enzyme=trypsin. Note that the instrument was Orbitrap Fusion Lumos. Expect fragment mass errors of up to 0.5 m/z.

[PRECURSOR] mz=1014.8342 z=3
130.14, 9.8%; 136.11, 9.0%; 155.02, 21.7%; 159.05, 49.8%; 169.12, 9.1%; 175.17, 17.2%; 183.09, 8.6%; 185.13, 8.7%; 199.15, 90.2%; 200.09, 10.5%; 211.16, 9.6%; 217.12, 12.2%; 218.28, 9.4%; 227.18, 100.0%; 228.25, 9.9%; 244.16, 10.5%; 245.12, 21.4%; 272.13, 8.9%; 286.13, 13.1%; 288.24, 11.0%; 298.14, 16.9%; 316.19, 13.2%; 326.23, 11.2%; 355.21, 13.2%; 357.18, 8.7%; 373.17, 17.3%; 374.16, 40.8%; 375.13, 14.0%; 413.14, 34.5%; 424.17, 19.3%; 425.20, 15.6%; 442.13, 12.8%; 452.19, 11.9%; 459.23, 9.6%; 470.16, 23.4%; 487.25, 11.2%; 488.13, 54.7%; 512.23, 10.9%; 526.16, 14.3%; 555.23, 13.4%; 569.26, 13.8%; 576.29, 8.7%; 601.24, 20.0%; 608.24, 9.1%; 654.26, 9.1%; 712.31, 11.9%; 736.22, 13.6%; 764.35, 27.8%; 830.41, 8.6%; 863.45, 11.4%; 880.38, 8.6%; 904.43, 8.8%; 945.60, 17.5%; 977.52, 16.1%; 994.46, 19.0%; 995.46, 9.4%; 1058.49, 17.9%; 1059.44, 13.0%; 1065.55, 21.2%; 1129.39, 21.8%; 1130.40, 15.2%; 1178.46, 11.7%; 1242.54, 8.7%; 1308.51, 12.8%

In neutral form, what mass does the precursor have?
M = (m/z − 1.00728) × 3 = 3041.481 Da.

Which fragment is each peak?
175.17 y1 | 288.24 y2 | 512.23 y4 | 569.26 y5 | 830.41 y7 | 1058.49 y9 | 1129.39 y10 | 1242.54 y11 | 227.18 b2 | 326.23 b3 | 199.15 a2 | 977.52 y17^2 or y26^3 | 136.11 imm(Y) | 159.05 imm(W) | 1059.44 y9 iso1 | 1130.40 y10 iso1

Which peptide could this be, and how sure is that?
IIVPGMSDIYPAEDLWLANNNM(ox)GSHLR
Estimated confidence: near certain, 99%